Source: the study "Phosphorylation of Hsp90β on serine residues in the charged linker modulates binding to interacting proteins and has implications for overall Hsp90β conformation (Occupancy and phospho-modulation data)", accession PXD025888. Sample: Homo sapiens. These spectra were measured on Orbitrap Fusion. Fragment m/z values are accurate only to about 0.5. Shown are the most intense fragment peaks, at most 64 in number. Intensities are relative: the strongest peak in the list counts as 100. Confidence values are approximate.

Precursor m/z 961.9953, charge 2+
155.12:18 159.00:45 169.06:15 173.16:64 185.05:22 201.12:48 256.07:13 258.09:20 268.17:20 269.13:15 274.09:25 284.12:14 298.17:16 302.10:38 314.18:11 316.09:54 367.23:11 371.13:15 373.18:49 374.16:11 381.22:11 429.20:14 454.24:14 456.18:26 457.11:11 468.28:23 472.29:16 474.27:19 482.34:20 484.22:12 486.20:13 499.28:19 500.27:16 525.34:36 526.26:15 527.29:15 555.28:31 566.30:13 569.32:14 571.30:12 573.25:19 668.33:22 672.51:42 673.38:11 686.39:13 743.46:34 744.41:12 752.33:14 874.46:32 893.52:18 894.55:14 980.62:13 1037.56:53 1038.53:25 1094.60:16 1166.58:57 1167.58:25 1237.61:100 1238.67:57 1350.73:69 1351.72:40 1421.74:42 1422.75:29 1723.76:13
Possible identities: {"TVDWALAEYMAFGSLLK[+8.0142]": 0.99}
Modified residues: a heavy SILAC label on K17; Chemical formula: C84[13C]6H135N17[15N]2O25S; Calculated monoisotopic mass: 1921.9739 Da; Bond coverage: 15 of 16; Observed mass: 1921.976 Da
Labelled peaks: y1 at 155.12, Imm-W at 159.00, a2 at 173.16, b2 at 201.12, y2 at 268.17, b3-H2O at 298.17, b3 at 316.09, y3 at 381.22, y4 at 468.28, a4 at 474.27, b4-H2O at 484.22, y5 at 525.34, y5 13C at 526.26, b5-H2O at 555.28, b5 at 573.25, b6-H2O at 668.33, y6 at 672.51, y6 13C at 673.38, b6 at 686.39, y7 at 743.46, y7 13C at 744.41, y8 at 874.46, y9 at 1037.56, y9 13C at 1038.53, y10 at 1166.58, y10 13C at 1167.58, y11 at 1237.61, y11 13C at 1238.67, y12 at 1350.73, y12 13C at 1351.72, y13 at 1421.74, y13 13C at 1422.75